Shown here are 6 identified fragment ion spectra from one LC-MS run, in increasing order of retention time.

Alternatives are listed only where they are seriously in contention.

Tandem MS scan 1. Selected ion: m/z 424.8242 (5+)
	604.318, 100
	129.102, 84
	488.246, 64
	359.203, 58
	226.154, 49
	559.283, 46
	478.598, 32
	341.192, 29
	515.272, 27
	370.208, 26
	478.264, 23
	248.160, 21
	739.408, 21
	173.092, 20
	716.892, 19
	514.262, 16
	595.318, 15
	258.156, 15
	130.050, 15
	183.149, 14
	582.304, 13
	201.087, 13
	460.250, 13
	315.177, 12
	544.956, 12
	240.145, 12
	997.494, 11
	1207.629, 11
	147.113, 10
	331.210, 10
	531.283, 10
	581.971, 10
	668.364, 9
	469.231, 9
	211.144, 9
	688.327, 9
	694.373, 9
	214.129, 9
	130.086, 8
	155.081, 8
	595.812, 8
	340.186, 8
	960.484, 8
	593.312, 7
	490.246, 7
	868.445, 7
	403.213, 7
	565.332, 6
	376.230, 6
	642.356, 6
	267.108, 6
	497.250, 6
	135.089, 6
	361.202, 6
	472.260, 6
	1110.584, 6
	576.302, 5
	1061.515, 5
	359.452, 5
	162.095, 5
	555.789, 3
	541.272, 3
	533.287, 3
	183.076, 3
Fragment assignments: 129.102 (y1-H2O), 130.086 (y1-NH3), 147.113 (y1), 173.092 (int. EA-CO), 183.076 (int. EA-H2O), 183.149 (int. PL-CO), 201.087 (int. EA), 211.144 (int. PL), 226.154 (int. PK), 240.145 (b2-H2O), 248.160 (y2), 258.156 (b2), 267.108 (int. HE), 331.210 (a3), 340.186 (int. PLE), 341.192 (b3-H2O), 359.203 (b3), 361.202 (y6-H2O++), 370.208 (y6++), 403.213 (y10+++), 460.250 (a4), 469.231 (int. PLEE), 478.264 (y12+++), 478.598 (y12+++ isotope), 488.246 (b4), 490.246 (y8-H2O++), 497.250 (b9-NH3++), 514.262 (y4), 541.272 (b5-H2O), 544.956 (y14+++), 555.789 (y9++), 559.283 (b5), 565.332 (int. PKPLE), 581.971 (b15+++), 582.304 (b15+++ isotope), 595.318 (y10-H2O++), 604.318 (y10++), 642.356 (y5), 668.364 (y11++), 688.327 (b6), 694.373 (int. PKPLEE), 716.892 (y12++), 739.408 (y6), 868.445 (y7), 997.494 (y8), 1110.584 (y9), 1207.629 (y10)
Top hit: RTTEAEPKPLEEPKHETK, probability 0.99
Modified residues: none | Mass error: -3.0 ppm | Neutral mass: 2119.085 Da | Order taken from the database: R1-T2

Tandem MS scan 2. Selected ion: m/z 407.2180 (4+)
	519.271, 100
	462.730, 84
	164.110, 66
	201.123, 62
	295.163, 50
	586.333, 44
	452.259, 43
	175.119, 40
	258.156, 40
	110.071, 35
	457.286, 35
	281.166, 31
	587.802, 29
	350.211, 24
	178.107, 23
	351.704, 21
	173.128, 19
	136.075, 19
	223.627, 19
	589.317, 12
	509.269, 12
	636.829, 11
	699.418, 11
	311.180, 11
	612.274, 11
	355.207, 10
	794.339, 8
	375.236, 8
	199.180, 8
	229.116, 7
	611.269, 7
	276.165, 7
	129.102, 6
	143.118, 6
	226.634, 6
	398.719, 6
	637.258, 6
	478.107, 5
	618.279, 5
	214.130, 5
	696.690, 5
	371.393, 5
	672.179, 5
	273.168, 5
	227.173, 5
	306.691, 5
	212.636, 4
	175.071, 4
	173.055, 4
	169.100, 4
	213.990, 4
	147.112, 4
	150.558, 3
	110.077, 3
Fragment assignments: 110.071 (imm H), 136.075 (imm Y), 169.100 (b3-H2O++), 175.119 (y1), 178.107 (b3++), 199.180 (int. LL-CO), 223.627 (y3++), 226.634 (b4++), 227.173 (int. LL), 258.156 (b2), 295.163 (b5++), 351.704 (b6++), 355.207 (b3), 452.259 (b4), 462.730 (y7++), 519.271 (y8++), 587.802 (y9++), 589.317 (b5), 794.339 (y6-NH3)
Top hit: RTPPHLLYSDRDR, probability 0.99
Modified residues: none | Mass error: -0.3 ppm | Neutral mass: 1624.843 Da | Order taken from the database: R1-T2, L7-D10, R11-D12

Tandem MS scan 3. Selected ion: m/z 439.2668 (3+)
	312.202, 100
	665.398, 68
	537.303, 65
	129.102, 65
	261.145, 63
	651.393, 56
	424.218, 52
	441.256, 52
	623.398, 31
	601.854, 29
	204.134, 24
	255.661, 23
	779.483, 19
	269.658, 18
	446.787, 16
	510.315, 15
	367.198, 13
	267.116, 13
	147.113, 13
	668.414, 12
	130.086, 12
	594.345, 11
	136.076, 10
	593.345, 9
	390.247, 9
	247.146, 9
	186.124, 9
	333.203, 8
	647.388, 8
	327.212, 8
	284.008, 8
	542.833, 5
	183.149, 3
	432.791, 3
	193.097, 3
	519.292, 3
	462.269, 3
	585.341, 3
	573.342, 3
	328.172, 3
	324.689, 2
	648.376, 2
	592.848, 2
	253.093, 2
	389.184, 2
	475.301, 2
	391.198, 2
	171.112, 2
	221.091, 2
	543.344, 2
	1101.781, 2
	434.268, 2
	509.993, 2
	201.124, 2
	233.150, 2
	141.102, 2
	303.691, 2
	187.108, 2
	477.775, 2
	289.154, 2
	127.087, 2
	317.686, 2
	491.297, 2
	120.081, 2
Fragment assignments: 129.102 (y1-H2O), 130.086 (y1-NH3), 136.076 (imm Y), 147.113 (y1), 171.112 (b2), 186.124 (y2-H2O), 187.108 (y2-NH3), 193.097 (int. GY-CO), 204.134 (y2), 221.091 (int. GY), 261.145 (b5-NH3++), 269.658 (b5++), 317.686 (b6-NH3++), 324.689 (y6-NH3++), 327.212 (b3), 328.172 (int. GRN), 333.203 (y6++), 367.198 (y3), 390.247 (b7++), 391.198 (int. IGYG), 424.218 (y4), 441.256 (b4), 446.787 (b8++), 462.269 (int. KIGY), 475.301 (b9++), 537.303 (y5), 573.342 (y10++), 585.341 (b11++), 593.345 (y11-NH3++), 601.854 (y11++), 623.398 (a6), 648.376 (y6-NH3), 651.393 (b6), 665.398 (y6), 779.483 (b7)
Top hit: IGRNPIKIGYGK, probability 0.99
Modified residues: none | Mass error: +1.0 ppm | Neutral mass: 1314.779 Da | Order taken from the database: none

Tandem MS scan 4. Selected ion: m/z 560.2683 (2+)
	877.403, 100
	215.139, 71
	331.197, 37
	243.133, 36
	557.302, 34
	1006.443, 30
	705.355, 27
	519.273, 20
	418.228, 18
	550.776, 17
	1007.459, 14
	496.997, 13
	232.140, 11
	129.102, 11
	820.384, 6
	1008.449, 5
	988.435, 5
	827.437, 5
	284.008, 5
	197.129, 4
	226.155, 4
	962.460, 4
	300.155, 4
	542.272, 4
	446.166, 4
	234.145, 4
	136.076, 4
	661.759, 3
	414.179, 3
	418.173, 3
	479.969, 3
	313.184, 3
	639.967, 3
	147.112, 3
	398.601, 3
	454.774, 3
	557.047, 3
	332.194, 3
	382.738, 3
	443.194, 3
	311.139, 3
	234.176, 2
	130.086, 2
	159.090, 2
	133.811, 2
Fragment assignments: 129.102 (y1-H2O), 130.086 (y1-NH3), 147.112 (y1), 159.090 (imm W), 215.139 (a2), 234.145 (y2), 243.133 (b2), 300.155 (b3), 313.184 (y3-H2O), 331.197 (y3), 418.228 (y4), 519.273 (y5), 705.355 (y6), 820.384 (y7), 877.403 (y8), 988.435 (y9-H2O), 1006.443 (y9)
Top hit: LEGDWTSPSK, probability 0.99
Modified residues: none | Mass error: -2.1 ppm | Neutral mass: 1118.522 Da | Order taken from the database: none

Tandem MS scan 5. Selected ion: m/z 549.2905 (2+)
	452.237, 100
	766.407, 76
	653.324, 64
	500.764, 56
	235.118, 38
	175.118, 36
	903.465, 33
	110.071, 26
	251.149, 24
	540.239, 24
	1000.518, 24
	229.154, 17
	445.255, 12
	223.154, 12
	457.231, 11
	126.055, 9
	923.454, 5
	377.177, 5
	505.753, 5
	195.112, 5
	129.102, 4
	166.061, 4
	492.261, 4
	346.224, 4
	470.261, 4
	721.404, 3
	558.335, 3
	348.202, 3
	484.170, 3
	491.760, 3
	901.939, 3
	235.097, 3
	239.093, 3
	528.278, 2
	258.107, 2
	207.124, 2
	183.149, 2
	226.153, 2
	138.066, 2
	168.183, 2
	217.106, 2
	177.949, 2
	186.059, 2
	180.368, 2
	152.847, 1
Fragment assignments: 110.071 (imm H), 175.118 (y1), 195.112 (b2), 207.124 (int. PH-CO), 223.154 (int. HL-CO), 235.118 (int. PH), 251.149 (int. HL), 348.202 (int. PHL), 377.177 (y3), 445.255 (b4), 452.237 (y7++), 491.760 (y8-H2O++), 500.764 (y8++), 540.239 (y4), 558.335 (b5), 653.324 (y5), 721.404 (b6), 766.407 (y6), 903.465 (y7), 923.454 (b8), 1000.518 (y8)
Top hit: PPHLLYSDR, probability 0.99
Modified residues: none | Mass error: -0.1 ppm | Neutral mass: 1096.566 Da | Order taken from the database: S7-D8

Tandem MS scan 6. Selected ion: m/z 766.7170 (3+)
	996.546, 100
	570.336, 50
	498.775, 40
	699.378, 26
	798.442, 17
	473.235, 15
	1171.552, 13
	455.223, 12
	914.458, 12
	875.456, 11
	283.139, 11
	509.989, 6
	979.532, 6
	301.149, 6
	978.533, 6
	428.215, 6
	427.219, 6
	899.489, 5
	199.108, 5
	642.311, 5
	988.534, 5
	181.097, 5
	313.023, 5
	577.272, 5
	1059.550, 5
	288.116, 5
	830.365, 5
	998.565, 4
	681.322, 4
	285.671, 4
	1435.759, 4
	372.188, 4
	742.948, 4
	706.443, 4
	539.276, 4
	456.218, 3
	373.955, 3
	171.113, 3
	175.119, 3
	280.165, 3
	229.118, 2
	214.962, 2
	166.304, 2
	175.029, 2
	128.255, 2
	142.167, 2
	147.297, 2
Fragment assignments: 171.113 (int. GL), 175.119 (y1), 181.097 (int. TP-H2O), 199.108 (int. TP), 229.118 (int. VE), 283.139 (b3-H2O), 285.671 (y5++), 288.116 (int. GTE), 301.149 (b3), 372.188 (b4), 427.219 (int. PTVE), 455.223 (b5-H2O), 473.235 (b5), 498.775 (y9++), 570.336 (y5), 699.378 (y6), 798.442 (y7), 899.489 (y8), 978.533 (y9-H2O), 979.532 (y9-NH3), 996.546 (y9), 1171.552 (b13)
Top hit: ATQATPSGLGTEGMPTVEPGLQR, probability 0.90
Modified residues: none | Mass error: -1.3 ppm | Neutral mass: 2297.129 Da | Order taken from the database: A1-Q3, P6-G13, P19-Q22

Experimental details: Sampled organism(s): Homo sapiens. The data were collected using HCD fragmentation.